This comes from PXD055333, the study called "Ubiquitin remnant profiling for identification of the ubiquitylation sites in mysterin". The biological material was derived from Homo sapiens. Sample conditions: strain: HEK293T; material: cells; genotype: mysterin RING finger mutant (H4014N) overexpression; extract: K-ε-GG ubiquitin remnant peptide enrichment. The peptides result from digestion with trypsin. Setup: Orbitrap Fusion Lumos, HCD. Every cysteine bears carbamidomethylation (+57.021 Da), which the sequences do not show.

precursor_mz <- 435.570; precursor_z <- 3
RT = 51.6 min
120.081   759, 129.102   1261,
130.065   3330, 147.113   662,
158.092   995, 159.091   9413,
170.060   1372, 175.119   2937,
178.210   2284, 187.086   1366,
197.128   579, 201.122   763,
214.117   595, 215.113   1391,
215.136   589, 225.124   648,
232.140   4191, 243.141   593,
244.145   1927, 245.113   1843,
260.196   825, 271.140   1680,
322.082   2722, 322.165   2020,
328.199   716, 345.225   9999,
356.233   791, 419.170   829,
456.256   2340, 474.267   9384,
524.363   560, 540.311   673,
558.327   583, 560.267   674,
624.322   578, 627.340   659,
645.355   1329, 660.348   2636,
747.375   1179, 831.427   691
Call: LK[GG]TTSWELGR (prob. 99%)
PTMs: a diglycine remnant of ubiquitin on K2; Formula: C57H93N17O18; Monoisotopic mass: 1303.6884 Da; Share of listed intensity explained: 66%; Bond coverage: 7 of 9; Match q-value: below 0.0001; Protein match: Alanyl-tRNA editing protein Aarsd1 (AARSD1, Q9BTE6); Location: 125-134; Species: Homo sapiens; Observed mass: 1303.688 Da
Fragment ions:
* 158.092 = y1-17
* 159.091 = immonium W
* 175.119 = y1
* 215.113 = y2-17
* 232.140 = y2
* 322.165 = y5-17^2+
* 328.199 = y3-17
* 345.225 = y3
* 356.233 = b2
* 456.256 = y4-18
* 474.267 = y4
* 540.311 = b4-18
* 558.327 = b4
* 627.340 = b5-18
* 645.355 = b5
* 660.348 = y5
* 747.375 = y6
* 831.427 = b6